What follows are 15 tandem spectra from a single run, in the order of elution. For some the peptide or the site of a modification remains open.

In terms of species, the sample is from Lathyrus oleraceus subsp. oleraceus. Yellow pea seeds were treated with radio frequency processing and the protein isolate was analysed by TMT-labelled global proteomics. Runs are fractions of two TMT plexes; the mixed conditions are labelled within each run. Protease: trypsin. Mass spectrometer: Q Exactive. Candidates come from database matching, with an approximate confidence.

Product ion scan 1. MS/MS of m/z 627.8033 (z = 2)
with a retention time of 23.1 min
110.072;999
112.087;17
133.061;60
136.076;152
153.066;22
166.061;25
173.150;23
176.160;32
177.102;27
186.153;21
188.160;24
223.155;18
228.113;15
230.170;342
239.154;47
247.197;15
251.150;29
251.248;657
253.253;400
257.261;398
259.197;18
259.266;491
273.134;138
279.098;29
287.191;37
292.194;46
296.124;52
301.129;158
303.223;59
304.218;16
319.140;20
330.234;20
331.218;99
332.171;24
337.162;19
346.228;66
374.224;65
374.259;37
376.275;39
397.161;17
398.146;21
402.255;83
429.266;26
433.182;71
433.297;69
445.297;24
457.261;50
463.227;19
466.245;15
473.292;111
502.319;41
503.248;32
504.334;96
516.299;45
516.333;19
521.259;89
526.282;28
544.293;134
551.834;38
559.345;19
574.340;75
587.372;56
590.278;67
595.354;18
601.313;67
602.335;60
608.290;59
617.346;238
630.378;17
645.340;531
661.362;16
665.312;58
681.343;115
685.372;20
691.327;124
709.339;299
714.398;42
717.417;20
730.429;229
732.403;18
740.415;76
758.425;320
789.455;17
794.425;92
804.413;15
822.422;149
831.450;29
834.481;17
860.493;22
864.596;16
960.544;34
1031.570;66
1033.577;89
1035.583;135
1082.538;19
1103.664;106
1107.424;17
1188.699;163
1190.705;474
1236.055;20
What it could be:
* (+229.16)-GSM(+15.99)STIHYN | 95%
Fragment matches:
133.061 → y_1
296.124 → y_2
433.182 → y_3
287.191 → b_1
374.224 → b_2
521.259 → b_3
608.290 → b_4
709.339 → b_5
822.422 → b_6
279.098 → y_2-NH3
457.261 → b_3-CH4SO
503.248 → b_3-H2O
544.293 → b_4-CH4SO
590.278 → b_4-H2O
645.340 → b_5-CH4SO
691.327 → b_5-H2O
758.425 → b_6-CH4SO
804.413 → b_6-H2O
259.197 → a_1
346.228 → a_2
681.343 → a_5
794.425 → a_6
110.072 → imm. H
136.076 → imm. Y
230.170 → intact tag

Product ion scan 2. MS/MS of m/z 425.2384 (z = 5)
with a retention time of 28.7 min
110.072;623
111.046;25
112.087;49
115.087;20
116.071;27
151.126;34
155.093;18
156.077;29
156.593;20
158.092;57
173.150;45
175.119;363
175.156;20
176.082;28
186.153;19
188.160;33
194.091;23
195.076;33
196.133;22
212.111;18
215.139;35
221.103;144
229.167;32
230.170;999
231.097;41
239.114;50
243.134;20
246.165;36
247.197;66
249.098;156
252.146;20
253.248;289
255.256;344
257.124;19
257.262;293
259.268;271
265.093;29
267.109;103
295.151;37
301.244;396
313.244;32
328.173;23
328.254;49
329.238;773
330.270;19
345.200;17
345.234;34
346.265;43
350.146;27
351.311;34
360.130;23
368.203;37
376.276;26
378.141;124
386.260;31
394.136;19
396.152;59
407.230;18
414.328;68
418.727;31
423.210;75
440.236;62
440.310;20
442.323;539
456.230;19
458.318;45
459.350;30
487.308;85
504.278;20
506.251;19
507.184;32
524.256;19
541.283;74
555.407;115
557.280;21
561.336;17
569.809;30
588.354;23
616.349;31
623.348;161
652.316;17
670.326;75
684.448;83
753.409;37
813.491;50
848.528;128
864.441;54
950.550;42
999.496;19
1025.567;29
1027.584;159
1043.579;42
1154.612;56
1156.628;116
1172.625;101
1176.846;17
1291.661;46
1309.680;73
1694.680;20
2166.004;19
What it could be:
* (+229.16)-VLLEEH(+15.99)EK(+229.16)ETQHR | 30%
* none of these | 70%
Fragment matches:
175.119 → y_1
156.593 → y_2 2+
440.236 → y_3
541.283 → y_4
670.326 → y_5
1027.584 → y_6
1156.628 → y_7
1309.680 → y_8
329.238 → b_1
442.323 → b_2
555.407 → b_3
684.448 → b_4
813.491 → b_5
158.092 → y_1-NH3
295.151 → y_2-NH3
423.210 → y_3-NH3
212.111 → y_3-NH3 2+
524.256 → y_4-NH3
652.316 → y_5-H2O
569.809 → y_7-H2O 2+
1291.661 → y_8-H2O
301.244 → a_1
414.328 → a_2
215.139 → LE-CO internal
231.097 → ET internal
243.134 → LE internal
487.308 → EK(+229.16) internal
588.354 → K(+229.16)ET internal
616.349 → EK(+229.16)E internal
110.072 → imm. H
112.087 → imm. R-NH3
230.170 → intact tag

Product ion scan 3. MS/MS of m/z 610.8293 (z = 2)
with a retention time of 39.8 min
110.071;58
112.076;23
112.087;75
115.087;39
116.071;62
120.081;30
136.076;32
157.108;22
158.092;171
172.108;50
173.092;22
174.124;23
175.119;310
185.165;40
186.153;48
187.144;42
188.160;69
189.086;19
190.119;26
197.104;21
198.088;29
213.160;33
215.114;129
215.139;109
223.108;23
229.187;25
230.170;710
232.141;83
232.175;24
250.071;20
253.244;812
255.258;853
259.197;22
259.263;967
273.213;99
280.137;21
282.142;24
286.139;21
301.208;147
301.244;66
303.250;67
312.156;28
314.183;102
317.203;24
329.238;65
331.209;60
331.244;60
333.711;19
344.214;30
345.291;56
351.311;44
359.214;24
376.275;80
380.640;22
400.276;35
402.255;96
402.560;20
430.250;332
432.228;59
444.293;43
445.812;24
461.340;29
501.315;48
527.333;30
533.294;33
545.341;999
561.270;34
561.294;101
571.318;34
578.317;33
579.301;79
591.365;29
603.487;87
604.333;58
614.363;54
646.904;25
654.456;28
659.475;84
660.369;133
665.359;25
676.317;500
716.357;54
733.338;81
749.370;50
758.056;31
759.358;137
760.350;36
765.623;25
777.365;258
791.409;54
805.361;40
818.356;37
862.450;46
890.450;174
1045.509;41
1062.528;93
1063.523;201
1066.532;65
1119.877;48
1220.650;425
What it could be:
* (+229.16)-AEMN(+0.98)TLVGR | 99%
Fragment matches:
175.119 → y_1
232.141 → y_2
331.209 → y_3
444.293 → y_4
545.341 → y_5
660.369 → y_6
791.409 → y_7
301.208 → b_1
430.250 → b_2
561.294 → b_3
676.317 → b_4
777.365 → b_5
890.450 → b_6
157.108 → y_1-H2O
158.092 → y_1-NH3
215.114 → y_2-NH3
314.183 → y_3-NH3
527.333 → y_5-H2O
759.358 → b_5-H2O
273.213 → a_1
402.255 → a_2
533.294 → a_3
749.370 → a_5
862.450 → a_6
1220.650 → precursor
112.087 → imm. R-NH3
230.170 → intact tag

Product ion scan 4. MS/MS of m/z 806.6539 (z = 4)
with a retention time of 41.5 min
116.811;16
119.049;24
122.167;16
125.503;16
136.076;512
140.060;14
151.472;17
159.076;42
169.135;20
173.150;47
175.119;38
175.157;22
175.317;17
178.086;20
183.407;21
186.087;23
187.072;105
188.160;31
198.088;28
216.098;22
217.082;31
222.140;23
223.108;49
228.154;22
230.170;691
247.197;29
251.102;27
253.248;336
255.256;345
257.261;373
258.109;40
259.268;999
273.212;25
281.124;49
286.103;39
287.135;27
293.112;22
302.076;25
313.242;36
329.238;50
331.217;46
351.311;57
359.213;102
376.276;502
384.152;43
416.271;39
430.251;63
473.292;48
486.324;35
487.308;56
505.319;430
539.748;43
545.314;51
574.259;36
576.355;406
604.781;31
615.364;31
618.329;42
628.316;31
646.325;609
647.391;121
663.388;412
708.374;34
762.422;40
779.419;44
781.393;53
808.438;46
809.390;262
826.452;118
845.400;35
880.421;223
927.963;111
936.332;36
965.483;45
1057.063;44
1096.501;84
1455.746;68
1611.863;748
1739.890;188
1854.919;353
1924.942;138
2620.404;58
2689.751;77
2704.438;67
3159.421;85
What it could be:
* (+229.16)-EASEYATDSAQK(+229.16)N(+0.98)AASGAGEYSAEK(+229.16) | 75%
* (+229.16)-EASEYATDSAQK(+229.16)NAASGAGEYSAEK(+229.16) via the M+1 peak | 10%
* (+229.16)-EASEYATDSAQ(+0.98)K(+229.16)NAASGAGEYSAEK(+229.16) | 5%
A deamidated peptide is hard to tell from a heavier isotope of the unmodified one.
Fragment matches for the first candidate:
376.276 → y_1
505.319 → y_2
576.355 → y_3
663.388 → y_4
826.452 → y_5
359.213 → b_1
430.251 → b_2
646.325 → b_4
809.390 → b_5
880.421 → b_6
1096.501 → b_8
1739.890 → b_12
1854.919 → b_13
927.963 → b_13 2+
487.308 → y_2-H2O
808.438 → y_5-H2O
628.316 → b_4-H2O
331.217 → a_1
618.329 → a_4
781.393 → a_5
159.076 → AS internal
186.087 → GAG internal
187.072 → N(+0.98)A internal
198.088 → ASG-H2O internal
216.098 → ASG internal
217.082 → SE internal
223.108 → YS-CO internal
251.102 → YS internal
258.109 → N(+0.98)AA internal
287.135 → SAQ internal
293.112 → EY internal
473.292 → K(+229.16)N(+0.98) internal
486.324 → QK(+229.16) internal
615.364 → K(+229.16)N(+0.98)AA internal
136.076 → imm. Y
230.170 → intact tag

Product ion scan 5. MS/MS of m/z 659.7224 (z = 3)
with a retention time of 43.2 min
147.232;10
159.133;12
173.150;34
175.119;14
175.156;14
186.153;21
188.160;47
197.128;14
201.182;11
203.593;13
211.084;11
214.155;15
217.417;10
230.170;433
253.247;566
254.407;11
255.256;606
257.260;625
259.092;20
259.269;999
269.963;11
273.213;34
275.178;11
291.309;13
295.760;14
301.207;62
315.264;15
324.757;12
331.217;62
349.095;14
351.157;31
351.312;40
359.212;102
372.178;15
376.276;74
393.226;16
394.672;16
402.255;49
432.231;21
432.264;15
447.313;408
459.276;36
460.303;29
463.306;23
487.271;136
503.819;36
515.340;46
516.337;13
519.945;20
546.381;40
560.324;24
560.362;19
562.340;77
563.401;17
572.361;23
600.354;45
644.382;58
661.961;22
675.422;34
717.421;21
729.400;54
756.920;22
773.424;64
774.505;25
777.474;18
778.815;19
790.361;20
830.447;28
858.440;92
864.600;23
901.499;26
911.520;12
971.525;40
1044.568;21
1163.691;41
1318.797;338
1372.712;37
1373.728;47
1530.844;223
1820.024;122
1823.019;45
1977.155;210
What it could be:
* (+229.16)-EQIEELSK(+229.16)N(+0.98)AK(+229.16) | 99%
Fragment matches:
376.276 → y_1
447.313 → y_2
562.340 → y_3
460.303 → y_4 2+
503.819 → y_5 2+
560.362 → y_6 2+
359.212 → b_1
487.271 → b_2
600.354 → b_3
729.400 → b_4
858.440 → b_5
971.525 → b_6
1530.844 → b_9
756.920 → b_9-H2O 2+
331.217 → a_1
459.276 → a_2
572.361 → a_3
830.447 → a_5
1977.155 → precursor
372.178 → IEE internal
560.324 → SK(+229.16)N(+0.98) internal
230.170 → intact tag

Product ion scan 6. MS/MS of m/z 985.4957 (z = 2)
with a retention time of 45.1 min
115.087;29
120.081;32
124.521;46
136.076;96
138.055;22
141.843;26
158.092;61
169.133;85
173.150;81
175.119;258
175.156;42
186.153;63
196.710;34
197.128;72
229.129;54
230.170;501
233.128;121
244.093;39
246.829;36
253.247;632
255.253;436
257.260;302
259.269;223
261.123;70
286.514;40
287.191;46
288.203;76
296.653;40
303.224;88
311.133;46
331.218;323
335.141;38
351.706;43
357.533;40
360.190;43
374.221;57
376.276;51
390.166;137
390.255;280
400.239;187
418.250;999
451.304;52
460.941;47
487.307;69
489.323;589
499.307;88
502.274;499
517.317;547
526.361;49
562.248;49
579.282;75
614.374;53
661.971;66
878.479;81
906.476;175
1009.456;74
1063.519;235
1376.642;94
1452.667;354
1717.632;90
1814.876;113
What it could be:
* (+229.16)-TSVPYEPVYSDQQAR via the M+1 peak | 99%
Fragment matches:
175.119 → y_1
502.274 → y_4
1063.519 → y_9
1452.667 → y_12
331.218 → b_1
418.250 → b_2
517.317 → b_3
614.374 → b_4
906.476 → b_6
158.092 → y_1-NH3
229.129 → y_2-NH3
400.239 → b_2-H2O
499.307 → b_3-H2O
303.224 → a_1
390.255 → a_2
489.323 → a_3
878.479 → a_6
169.133 → VP-CO internal
197.128 → VP internal
233.128 → PY-CO internal
244.093 → DQ internal
261.123 → PY internal
360.190 → VPY internal
390.166 → PYE internal
562.248 → PVYSD internal
136.076 → imm. Y
230.170 → intact tag

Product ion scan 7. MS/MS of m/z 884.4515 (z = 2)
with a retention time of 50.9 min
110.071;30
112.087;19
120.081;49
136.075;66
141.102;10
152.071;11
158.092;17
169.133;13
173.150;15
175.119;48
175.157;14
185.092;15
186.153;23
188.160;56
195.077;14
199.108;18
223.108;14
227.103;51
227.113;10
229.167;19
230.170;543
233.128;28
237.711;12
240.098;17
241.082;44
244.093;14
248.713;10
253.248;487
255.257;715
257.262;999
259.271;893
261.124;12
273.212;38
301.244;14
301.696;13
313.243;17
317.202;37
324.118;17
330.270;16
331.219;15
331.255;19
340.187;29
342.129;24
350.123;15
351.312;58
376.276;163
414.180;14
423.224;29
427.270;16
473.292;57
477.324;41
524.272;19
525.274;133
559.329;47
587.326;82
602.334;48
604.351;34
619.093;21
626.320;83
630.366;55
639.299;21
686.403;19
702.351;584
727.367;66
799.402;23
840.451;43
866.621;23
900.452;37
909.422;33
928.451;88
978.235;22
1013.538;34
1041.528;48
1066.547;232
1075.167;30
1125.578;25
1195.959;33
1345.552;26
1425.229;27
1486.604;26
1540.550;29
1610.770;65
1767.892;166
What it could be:
* [+229.1629]-EK[+100.0160]DPELTTC[+45.9877]K[+229.1629] | 40%
* none of these | 60%
Fragment matches:
376.276 → y_1
525.274 → y_2
626.320 → y_3
727.367 → y_4
840.451 → y_5
1066.547 → y_7
587.326 → b_2
702.351 → b_3
799.402 → b_4
928.451 → b_5
1041.528 → b_6
331.219 → a_1
559.329 → a_2
900.452 → a_5
1013.538 → a_6
1767.892 → precursor
324.118 → DPE-H2O internal
340.187 → PEL internal
342.129 → DPE internal
230.170 → intact tag

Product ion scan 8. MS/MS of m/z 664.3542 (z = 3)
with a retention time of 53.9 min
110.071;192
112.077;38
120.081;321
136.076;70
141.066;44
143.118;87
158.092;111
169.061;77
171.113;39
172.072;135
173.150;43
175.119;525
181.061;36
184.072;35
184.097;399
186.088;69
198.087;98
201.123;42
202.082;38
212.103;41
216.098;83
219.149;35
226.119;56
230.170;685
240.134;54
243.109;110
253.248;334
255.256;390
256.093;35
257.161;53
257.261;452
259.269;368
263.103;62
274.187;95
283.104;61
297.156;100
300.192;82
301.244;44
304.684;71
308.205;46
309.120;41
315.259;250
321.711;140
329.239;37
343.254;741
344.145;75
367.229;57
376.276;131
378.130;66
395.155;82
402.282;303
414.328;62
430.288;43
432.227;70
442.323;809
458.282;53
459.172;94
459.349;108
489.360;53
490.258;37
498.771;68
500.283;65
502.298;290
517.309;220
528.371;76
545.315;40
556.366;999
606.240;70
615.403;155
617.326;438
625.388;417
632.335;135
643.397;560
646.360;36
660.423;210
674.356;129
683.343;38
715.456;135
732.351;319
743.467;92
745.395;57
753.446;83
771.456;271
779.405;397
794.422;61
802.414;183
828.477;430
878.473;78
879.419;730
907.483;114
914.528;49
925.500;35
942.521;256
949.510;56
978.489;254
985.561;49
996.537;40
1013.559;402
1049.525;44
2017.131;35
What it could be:
* (+229.16)-IVNSQGNAVFDDK(+100.02)VR | 80%
* none of these | 20%
Fragment matches:
175.119 → y_1
274.187 → y_2
502.298 → y_3
617.326 → y_4
732.351 → y_5
879.419 → y_6
978.489 → y_7
1049.525 → y_8
343.254 → b_1
442.323 → b_2
556.366 → b_3
643.397 → b_4
771.456 → b_5
828.477 → b_6
942.521 → b_7
1013.559 → b_8
158.092 → y_1-NH3
257.161 → y_2-NH3
625.388 → b_4-H2O
753.446 → b_5-H2O
925.500 → b_7-NH3
996.537 → b_8-NH3
315.259 → a_1
414.328 → a_2
528.371 → a_3
615.403 → a_4
914.528 → a_7
985.561 → a_8
143.118 → AV-CO internal
171.113 → AV internal
172.072 → GN internal
184.072 → NS-H2O internal
186.088 → QG internal
198.087 → SQ-H2O internal
202.082 → NS internal
216.098 → SQ internal
243.109 → GNA internal
263.103 → FD internal
344.145 → DK(+100.02) internal
378.130 → FDD internal
432.227 → NAVF internal
459.172 → DDK(+100.02) internal
606.240 → FDDK(+100.02) internal
120.081 → imm. F
230.170 → intact tag

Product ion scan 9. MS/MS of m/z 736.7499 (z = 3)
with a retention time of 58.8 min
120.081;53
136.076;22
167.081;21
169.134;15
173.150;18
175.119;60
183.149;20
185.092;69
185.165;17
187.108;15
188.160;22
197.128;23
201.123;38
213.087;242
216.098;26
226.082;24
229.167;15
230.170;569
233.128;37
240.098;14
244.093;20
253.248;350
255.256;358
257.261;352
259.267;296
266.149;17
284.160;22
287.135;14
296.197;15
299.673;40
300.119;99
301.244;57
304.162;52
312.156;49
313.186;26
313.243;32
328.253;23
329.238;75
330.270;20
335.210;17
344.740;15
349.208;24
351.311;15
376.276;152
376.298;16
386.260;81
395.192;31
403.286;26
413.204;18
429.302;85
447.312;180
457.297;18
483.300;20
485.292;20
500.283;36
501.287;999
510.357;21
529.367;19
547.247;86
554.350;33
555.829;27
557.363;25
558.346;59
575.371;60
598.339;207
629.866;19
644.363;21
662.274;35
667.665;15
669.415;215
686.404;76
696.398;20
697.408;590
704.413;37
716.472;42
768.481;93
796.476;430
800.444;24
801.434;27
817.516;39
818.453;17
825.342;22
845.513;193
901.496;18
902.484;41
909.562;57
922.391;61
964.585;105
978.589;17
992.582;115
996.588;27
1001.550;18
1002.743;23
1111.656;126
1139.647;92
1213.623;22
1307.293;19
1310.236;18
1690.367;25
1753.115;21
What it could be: not identified

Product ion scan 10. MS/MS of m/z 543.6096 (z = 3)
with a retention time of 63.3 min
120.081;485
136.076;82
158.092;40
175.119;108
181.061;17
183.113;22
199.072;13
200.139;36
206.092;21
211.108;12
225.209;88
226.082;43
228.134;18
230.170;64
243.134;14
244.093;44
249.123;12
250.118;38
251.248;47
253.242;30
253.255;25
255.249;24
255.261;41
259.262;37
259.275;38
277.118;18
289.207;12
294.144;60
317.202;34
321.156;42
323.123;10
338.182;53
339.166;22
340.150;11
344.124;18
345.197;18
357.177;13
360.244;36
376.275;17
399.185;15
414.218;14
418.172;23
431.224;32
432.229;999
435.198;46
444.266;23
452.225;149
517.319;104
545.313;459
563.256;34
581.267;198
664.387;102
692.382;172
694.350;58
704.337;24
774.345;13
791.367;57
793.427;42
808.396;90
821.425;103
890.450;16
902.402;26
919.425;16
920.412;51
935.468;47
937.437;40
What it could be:
* (+229.16)-SDLFENLQ(+0.98)NYR | 99%
Fragment matches:
175.119 → y_1
338.182 → y_2
452.225 → y_3
581.267 → y_4
694.350 → y_5
808.396 → y_6
937.437 → y_7
317.202 → b_1
432.229 → b_2
545.313 → b_3
692.382 → b_4
821.425 → b_5
935.468 → b_6
158.092 → y_1-NH3
321.156 → y_2-NH3
435.198 → y_3-NH3
563.256 → y_4-H2O
339.166 → y_5-NH3 2+
791.367 → y_6-NH3
919.425 → y_7-H2O
920.412 → y_7-NH3
414.218 → b_2-H2O
289.207 → a_1
517.319 → a_3
664.387 → a_4
793.427 → a_5
200.139 → NL-CO internal
226.082 → EN-H2O internal
228.134 → NL internal
243.134 → LQ(+0.98) internal
244.093 → EN internal
249.123 → FE-CO internal
277.118 → FE internal
357.177 → ENL internal
120.081 → imm. F
136.076 → imm. Y
230.170 → intact tag

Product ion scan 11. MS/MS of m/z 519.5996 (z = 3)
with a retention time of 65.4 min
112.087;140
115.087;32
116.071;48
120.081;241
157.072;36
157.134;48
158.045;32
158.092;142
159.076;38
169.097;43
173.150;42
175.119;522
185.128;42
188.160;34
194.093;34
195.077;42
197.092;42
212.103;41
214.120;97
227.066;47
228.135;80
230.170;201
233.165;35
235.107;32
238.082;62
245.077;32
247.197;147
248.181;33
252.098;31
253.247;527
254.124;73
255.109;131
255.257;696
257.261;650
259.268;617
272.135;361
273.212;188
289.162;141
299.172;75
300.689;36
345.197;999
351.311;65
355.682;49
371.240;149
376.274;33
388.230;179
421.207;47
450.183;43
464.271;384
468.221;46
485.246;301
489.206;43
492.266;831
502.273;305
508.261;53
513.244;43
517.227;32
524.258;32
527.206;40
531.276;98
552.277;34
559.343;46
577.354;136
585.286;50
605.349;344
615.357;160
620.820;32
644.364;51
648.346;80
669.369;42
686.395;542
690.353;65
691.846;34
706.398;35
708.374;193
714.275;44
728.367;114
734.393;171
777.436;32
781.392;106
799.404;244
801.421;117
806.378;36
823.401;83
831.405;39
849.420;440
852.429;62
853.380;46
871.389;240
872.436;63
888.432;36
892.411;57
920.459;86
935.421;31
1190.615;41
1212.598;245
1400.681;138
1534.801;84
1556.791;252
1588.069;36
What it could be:
* (+229.16)-DFGSALWDM(+15.99)IR via the M+1 peak | 80%
* (+229.16)-DFGSALW(+15.99)DMIR via the M+1 peak | 10%
These differ only in where the modification sits.
Fragment matches for the first candidate:
175.119 → y_1
849.420 → y_6
920.459 → y_7
345.197 → b_1
492.266 → b_2
158.092 → y_1-NH3
371.240 → y_3-CH4SO
531.276 → b_3-H2O
464.271 → a_2
112.087 → imm. R-NH3
120.081 → imm. F
230.170 → intact tag

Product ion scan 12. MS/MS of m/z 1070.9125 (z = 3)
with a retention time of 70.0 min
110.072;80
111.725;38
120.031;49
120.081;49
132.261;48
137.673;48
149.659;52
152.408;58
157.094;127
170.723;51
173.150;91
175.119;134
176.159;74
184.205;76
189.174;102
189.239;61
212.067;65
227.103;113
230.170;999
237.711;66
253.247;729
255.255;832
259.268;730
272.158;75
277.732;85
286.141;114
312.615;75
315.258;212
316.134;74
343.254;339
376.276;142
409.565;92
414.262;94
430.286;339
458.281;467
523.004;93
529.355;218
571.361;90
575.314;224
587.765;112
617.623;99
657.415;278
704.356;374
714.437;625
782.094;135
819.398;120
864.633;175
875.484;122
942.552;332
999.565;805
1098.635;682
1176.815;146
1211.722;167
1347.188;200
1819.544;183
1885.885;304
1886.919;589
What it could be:
* (+229.16)-ISVQGIDGVLLPPEEEK(+229.16)EDESP(+15.99)ISR | 70%
* none of these | 30%
Fragment matches:
175.119 → y_1
575.314 → y_5
704.356 → y_6
1886.919 → y_14
343.254 → b_1
430.286 → b_2
529.355 → b_3
657.415 → b_4
714.437 → b_5
942.552 → b_7
999.565 → b_8
1098.635 → b_9
1211.722 → b_10
315.258 → a_1
227.103 → PE internal
286.141 → GID internal
230.170 → intact tag

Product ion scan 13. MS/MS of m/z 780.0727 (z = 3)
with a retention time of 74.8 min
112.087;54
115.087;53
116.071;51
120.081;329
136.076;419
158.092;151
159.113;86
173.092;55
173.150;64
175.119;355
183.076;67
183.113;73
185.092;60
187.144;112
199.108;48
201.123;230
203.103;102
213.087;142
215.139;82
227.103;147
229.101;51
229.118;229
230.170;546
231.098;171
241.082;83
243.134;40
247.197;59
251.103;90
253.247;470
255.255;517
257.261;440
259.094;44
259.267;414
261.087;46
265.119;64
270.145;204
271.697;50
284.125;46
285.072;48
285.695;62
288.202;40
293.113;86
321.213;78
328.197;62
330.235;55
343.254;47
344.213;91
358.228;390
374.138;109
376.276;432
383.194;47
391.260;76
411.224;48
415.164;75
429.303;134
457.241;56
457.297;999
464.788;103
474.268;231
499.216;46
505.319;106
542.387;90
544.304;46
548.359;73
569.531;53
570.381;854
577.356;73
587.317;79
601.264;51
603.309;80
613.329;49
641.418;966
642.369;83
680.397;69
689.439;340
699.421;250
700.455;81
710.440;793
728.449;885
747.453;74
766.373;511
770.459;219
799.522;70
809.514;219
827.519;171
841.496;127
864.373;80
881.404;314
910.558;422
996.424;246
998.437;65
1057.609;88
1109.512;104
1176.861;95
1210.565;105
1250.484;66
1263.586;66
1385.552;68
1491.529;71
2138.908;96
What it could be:
* (+229.16)-QVIASVTEATLDDYEEGLR | 99%
Fragment matches:
175.119 → y_1
288.202 → y_2
474.268 → y_4
603.309 → y_5
766.373 → y_6
881.404 → y_7
996.424 → y_8
1109.512 → y_9
1210.565 → y_10
358.228 → b_1
457.297 → b_2
570.381 → b_3
641.418 → b_4
728.449 → b_5
827.519 → b_6
1057.609 → b_8
158.092 → y_1-NH3
328.197 → y_3-NH3
457.241 → y_4-NH3
864.373 → y_7-NH3
1263.586 → y_11-H2O
710.440 → b_5-H2O
809.514 → b_6-H2O
910.558 → b_7-H2O
330.235 → a_1
429.303 → a_2
542.387 → a_3
700.455 → a_5
799.522 → a_6
173.092 → AT internal
183.113 → VT-H2O internal
187.144 → TL-CO internal
201.123 → VT internal
203.103 → TE-CO internal
213.087 → TE-H2O internal
215.139 → TL internal
229.118 → LD internal
231.098 → TE internal
241.082 → EE-H2O internal
259.094 → EE internal
265.119 → YE-CO internal
293.113 → YE internal
112.087 → imm. R-NH3
136.076 → imm. Y
230.170 → intact tag

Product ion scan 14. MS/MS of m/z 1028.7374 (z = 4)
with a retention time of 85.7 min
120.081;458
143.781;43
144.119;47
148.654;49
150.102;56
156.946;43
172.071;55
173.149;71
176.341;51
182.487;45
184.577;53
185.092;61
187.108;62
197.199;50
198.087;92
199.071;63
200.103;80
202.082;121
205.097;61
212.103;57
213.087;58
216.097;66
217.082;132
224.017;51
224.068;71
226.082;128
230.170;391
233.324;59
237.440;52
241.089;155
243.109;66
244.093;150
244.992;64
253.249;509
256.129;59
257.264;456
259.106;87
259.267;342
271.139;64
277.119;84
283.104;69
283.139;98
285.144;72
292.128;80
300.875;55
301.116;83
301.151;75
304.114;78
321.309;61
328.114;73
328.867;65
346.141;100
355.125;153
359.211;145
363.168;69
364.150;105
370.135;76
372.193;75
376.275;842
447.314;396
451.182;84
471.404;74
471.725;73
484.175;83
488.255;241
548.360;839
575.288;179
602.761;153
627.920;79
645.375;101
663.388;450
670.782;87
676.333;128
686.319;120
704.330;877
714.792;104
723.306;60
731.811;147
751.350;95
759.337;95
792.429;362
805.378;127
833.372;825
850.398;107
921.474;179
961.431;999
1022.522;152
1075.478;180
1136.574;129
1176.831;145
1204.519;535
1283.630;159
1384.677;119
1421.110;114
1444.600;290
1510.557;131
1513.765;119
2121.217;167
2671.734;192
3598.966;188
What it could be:
* (+229.16)-EESEEQNEGNSVLSGFSSEFLAQTFNTEEDTAK(+229.16) | 99%
Fragment matches:
376.275 → y_1
447.314 → y_2
548.360 → y_3
663.388 → y_4
792.429 → y_5
921.474 → y_6
1022.522 → y_7
1136.574 → y_8
1283.630 → y_9
1384.677 → y_10
359.211 → b_1
488.255 → b_2
575.288 → b_3
704.330 → b_4
833.372 → b_5
961.431 → b_6
1075.478 → b_7
1204.519 → b_8
645.375 → y_4-H2O
686.319 → b_4-H2O
1444.600 → b_11-H2O
676.333 → a_4
805.378 → a_5
172.071 → GN internal
187.108 → SV internal
198.087 → NT-H2O internal
199.071 → ES-H2O internal
200.103 → AQ internal
202.082 → NS internal
205.097 → GF internal
216.097 → NT internal
217.082 → ES internal
226.082 → NE-H2O internal
243.109 → QN internal
244.093 → NE internal
259.106 → GNS internal
277.119 → EF internal
283.104 → NEG-H2O internal
283.139 → NSV-H2O internal
292.128 → SGF internal
301.116 → NEG internal
301.151 → NSV internal
304.114 → SSE internal
346.141 → SEF-H2O internal
363.168 → TFN internal
364.150 → SEF internal
451.182 → FSSE internal
120.081 → imm. F
230.170 → intact tag

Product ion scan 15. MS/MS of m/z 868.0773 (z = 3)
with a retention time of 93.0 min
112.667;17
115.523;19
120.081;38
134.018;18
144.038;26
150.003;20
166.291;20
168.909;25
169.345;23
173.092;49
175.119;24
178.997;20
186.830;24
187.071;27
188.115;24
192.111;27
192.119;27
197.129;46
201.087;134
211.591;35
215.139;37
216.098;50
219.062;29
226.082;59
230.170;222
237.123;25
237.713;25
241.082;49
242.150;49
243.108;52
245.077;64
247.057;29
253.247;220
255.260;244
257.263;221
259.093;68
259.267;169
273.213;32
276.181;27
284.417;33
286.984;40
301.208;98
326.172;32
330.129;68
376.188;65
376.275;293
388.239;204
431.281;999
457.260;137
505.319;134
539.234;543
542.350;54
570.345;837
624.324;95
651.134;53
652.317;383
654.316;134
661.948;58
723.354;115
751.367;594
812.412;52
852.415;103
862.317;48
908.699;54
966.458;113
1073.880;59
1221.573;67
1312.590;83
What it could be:
* [+229.1629]-ASC[+47.9847]LADEVAEEIQNTPC[+45.9877]EK[+229.1629] | 40%
* none of these | 60%
Fragment matches:
376.275 → y_1
505.319 → y_2
654.316 → y_3
751.367 → y_4
376.188 → y_4 2+
852.415 → y_5
966.458 → y_6
301.208 → b_1
388.239 → b_2
539.234 → b_3
652.317 → b_4
723.354 → b_5
273.213 → a_1
624.324 → a_4
330.129 → AEE internal
230.170 → intact tag